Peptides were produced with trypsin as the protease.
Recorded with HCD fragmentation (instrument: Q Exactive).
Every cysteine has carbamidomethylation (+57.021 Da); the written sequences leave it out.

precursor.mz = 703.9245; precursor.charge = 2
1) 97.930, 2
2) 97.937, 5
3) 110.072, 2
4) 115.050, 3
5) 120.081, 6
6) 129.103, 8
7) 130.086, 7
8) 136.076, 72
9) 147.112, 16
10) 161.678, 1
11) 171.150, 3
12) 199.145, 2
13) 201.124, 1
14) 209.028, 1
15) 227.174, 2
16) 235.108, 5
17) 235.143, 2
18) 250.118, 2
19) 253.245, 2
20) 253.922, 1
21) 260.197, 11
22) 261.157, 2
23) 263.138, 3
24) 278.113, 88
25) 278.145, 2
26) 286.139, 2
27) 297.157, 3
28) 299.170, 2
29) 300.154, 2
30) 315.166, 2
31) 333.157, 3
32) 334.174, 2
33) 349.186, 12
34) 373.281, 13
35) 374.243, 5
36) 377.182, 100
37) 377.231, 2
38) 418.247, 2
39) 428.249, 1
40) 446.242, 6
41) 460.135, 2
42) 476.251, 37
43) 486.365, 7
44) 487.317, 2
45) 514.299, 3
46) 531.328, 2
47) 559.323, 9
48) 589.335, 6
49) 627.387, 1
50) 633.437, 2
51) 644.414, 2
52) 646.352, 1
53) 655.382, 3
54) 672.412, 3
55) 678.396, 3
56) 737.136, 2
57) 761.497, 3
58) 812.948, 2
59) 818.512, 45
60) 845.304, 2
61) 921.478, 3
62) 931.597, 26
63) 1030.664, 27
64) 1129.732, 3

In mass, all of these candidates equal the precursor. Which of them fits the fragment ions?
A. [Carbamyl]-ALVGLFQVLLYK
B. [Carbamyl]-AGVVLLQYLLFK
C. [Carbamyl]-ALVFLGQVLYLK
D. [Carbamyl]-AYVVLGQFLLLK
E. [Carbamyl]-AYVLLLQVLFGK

The answer is D. Tally of matched b and y ions: 2 for A, 2 for B, 3 for C, 17 for D and 6 for E.

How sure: 0.90
Peak annotations: b1 115.050; immonium F 120.081; y1-H2O 129.103; y1-NH3 130.086; immonium Y 136.076; y1 147.112; int. VV-CO 171.150; int. VV 199.145; int. LL 227.174; int. YV-CO 235.143; a2 250.118; y2 260.197; int. FL 261.157; int. YV 263.138; b2 278.113; int. LGQ 299.170; int. GQF 333.157; a3 349.186; y3 373.281; int. FLL 374.243; b3 377.182; int. LGQF 446.242; b4 476.251; y4 486.365; b5 589.335; y5 633.437; b6 646.352; y6 761.497; y7 818.512; b8 921.478; y8 931.597; y9 1030.664; y10 1129.732